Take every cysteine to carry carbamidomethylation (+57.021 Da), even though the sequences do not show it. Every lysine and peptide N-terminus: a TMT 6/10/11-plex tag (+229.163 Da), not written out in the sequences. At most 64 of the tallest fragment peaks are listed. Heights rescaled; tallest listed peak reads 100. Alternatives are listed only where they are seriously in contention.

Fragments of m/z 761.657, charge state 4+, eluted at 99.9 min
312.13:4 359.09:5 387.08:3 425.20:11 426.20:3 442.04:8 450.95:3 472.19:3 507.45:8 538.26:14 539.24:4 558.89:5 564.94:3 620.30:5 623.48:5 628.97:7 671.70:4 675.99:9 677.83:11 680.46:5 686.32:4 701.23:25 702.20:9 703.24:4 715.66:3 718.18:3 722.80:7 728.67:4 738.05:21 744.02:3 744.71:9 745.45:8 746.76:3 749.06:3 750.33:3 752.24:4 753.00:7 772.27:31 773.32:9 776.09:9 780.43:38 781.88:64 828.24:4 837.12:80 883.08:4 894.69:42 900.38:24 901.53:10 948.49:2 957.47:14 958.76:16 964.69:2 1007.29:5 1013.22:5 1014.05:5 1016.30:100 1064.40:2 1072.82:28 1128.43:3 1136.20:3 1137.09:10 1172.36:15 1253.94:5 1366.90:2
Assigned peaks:
312.13: y(2) +HR
425.20: y(3) +L
538.26: y(4) +I
701.23: y(5) +Y
772.27: y(6) +A
900.38: y(7) +Q
1128.43: y(9) +DL
776.09: y(19)^3
558.89: b(7)^2
744.71: b(10)^2 +ENE
780.43: b(11)^2 +A
837.12: b(12)^2 +I
894.69: b(13)^2 +D
958.76: b(14)^2 +Q
1016.30: b(15)^2 +D
1072.82: b(16)^2 +L
1172.36: b(18)^2 +QA
957.47: b(22)^3
472.19: b(2)-18
426.20: y(3) 13C
539.24: y(4) 13C
702.20: y(5) 13C
773.32: y(6) 13C
901.53: y(7) 13C
Sequence: IFLDRLEENEAIDQDLQAYILHR
Match confidence: high, 99%
PTMs: only the fixed ones; Chemical formula: C133[13C]4H216N35[15N]O42; Explained intensity: 65%; Protein match: Protein TANC2 (Tanc2, A2A690); Residues: 595-617; Taxon: Mus musculus; Observed mass: 3042.599 Da

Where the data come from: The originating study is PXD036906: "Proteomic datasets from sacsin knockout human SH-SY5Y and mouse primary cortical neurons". Taxonomy: Mus musculus. Enzyme: trypsin. Fragmentation technique: CID. Expect fragment mass errors of up to 0.5 m/z.